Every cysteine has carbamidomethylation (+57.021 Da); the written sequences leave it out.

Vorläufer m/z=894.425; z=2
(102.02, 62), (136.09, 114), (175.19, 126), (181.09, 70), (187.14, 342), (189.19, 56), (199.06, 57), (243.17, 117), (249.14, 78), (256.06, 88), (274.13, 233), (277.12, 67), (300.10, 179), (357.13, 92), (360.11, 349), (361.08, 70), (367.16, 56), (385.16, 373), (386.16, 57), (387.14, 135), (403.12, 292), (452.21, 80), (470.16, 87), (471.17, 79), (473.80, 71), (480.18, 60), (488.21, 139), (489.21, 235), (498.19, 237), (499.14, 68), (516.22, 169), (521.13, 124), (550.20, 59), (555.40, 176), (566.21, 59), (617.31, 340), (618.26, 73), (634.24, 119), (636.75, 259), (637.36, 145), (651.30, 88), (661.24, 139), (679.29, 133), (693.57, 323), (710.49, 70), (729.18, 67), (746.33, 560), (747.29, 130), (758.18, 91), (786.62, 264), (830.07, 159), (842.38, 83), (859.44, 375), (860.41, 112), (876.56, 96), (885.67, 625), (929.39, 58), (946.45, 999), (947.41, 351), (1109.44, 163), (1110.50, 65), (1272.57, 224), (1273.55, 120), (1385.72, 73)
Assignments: 175.19 = y1 +R, 360.11 = y3 +GQ, 489.21 = y4 +E, 617.31 = y5 +K, 746.33 = y6 +E, 859.44 = y7 +I, 946.45 = y8 +S, 473.80 = y8²⁺, 1109.44 = y9 +Y, 555.40 = y9²⁺, 1272.57 = y10 +Y, 636.75 = y10²⁺, 1385.72 = y11 +L, 693.57 = y11²⁺, 758.18 = y12²⁺ +E, 786.62 = y13²⁺ +G, 830.07 = y14²⁺ +S, 274.13 = b3 +ESG, 403.12 = b4 +E, 516.22 = b5 +L, 679.29 = b6 +Y, 842.38 = b7 +Y, 729.18 = y6-NH3, 199.06 = b2-H2O, 256.06 = b3-H2O, 385.16 = b4-H2O, 498.19 = b5-H2O, 661.24 = b6-H2O, 102.02 = a1, 189.19 = a2, 488.21 = a5, 651.30 = a6, 885.67 = precursor-H2O²⁺, 136.09 = immonium Y, 361.08 = y3+i, 386.16 = b4-H2O+i, 618.26 = y5+i, 747.29 = y6+i, 860.41 = y7+i, 947.41 = y8+i, 1110.50 = y9+i, 1273.55 = y10+i
Sequences that fit: {"ESGELYYSIEKEGQR": "99%"}
Monoisotopic mass: 1786.8374 Da | Share of listed intensity explained: 80% | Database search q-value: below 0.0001 | Neutral mass: 1786.835 Da | Stretches of unproven order: G13-Q14

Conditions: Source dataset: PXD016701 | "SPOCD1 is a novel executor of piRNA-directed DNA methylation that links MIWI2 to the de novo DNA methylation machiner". The specimen is from Mus musculus. Conditions of this sample: material: foetal testis; time: embryonic day 16.5; genotype: Spocd1 HA-tagged (Spocd1HA/+); treatment: benzonase; extract: anti-HA immunoprecipitation. Proteolytic enzyme: trypsin. Fragmentation by HCD; spectra measured on Orbitrap Fusion Lumos. Expect fragment mass errors of up to 0.5 m/z.